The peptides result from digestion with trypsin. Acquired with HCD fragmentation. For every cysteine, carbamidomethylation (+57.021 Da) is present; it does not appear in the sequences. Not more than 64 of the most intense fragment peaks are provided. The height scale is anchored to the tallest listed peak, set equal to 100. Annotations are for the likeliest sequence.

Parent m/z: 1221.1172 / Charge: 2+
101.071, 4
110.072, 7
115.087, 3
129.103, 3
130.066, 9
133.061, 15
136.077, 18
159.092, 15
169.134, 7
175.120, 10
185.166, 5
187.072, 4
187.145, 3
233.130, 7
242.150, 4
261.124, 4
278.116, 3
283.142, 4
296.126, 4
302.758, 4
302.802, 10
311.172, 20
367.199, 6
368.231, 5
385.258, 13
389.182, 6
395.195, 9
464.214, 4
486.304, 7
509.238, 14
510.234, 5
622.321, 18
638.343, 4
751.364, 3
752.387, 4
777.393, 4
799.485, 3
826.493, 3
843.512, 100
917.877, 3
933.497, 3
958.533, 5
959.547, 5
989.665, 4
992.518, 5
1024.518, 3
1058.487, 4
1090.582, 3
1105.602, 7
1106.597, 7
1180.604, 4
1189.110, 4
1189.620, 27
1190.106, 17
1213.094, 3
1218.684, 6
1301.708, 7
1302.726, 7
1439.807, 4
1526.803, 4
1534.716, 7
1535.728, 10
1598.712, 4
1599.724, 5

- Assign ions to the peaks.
  y1 +R: 175.12
y3 +PL: 385.26
y4 +T: 486.30
y7 +PFL: 843.51
y8 +D: 958.53
y9 +F: 1105.60
y10 +I: 1218.68
b3 +[-17.0265]-QSP: 296.13
b4 +V: 395.20
b5 +N: 509.24
b6 +I: 622.32
b7 +E: 751.36
b14: 1598.71
y3-NH3: 368.23
y7-NH3: 826.49
b3-H2O: 278.12
b10-H2O: 1058.49
b14-CH4SO: 1534.72
a4: 367.20
precursor-CH4SO(2+): 1189.11
internal-PVN: 311.17
imm(Q): 101.07
imm(H): 110.07
y9 iso1: 1106.60
b14-CH4SO iso1: 1535.73
b14 iso1: 1599.72

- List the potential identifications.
  [-17.0265]-QSPVNIETSHM[+15.9949]IFDPFLTPLR
Match confidence: 99%

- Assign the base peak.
  m/z 843.512 is due to y7, that is, the last 7 residues (PFLTPLR), charge 1+.

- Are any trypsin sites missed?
  No.